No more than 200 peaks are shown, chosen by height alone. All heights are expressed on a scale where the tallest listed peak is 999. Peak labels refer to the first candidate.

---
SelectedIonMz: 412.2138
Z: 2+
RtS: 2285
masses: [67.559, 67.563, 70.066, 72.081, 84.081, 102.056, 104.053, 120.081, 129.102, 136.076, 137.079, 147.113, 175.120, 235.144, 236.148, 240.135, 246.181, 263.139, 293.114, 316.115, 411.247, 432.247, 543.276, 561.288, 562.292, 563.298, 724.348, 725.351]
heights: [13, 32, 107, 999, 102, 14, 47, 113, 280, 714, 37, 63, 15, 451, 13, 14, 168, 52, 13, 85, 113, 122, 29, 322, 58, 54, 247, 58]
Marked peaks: 72.081 -> Imm-V, 84.081 -> Imm-K-NH3, 102.056 -> Imm-E, 129.102 -> y1-H2O, 136.076 -> Imm-Y, 137.079 -> Imm-Y iso1, 147.113 -> y1, 235.144 -> a2, 236.148 -> a2 iso1, 246.181 -> y2, 263.139 -> b2, 293.114 -> int. YE, 316.115 -> int. EGE, 432.247 -> y4, 543.276 -> y5-H2O, 561.288 -> y5, 562.292 -> y5 iso1, 724.348 -> y6, 725.351 -> y6 iso1
Best match: VYEGEVK 99%
Mods: none | Formula: C37H58N8O13 | Calculated mass: 822.4123 Da | Intensity explained: 88% | Organism: Pseudomonas putida | Observed mass: 822.413 Da | Residues the ladder does not order: G4-E5

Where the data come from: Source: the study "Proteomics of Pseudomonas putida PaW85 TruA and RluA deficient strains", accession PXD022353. Species: Pseudomonas putida KT2440. Conditions of this sample: strain: PaW85 (KT2440 isogenic); material: whole cells; genotype: truA deletion; medium: M9 glucose + casamino acids; time: mid-log phase. Proteins were subjected to digestion with trypsin. Mass spectrometer used: LTQ Orbitrap XL.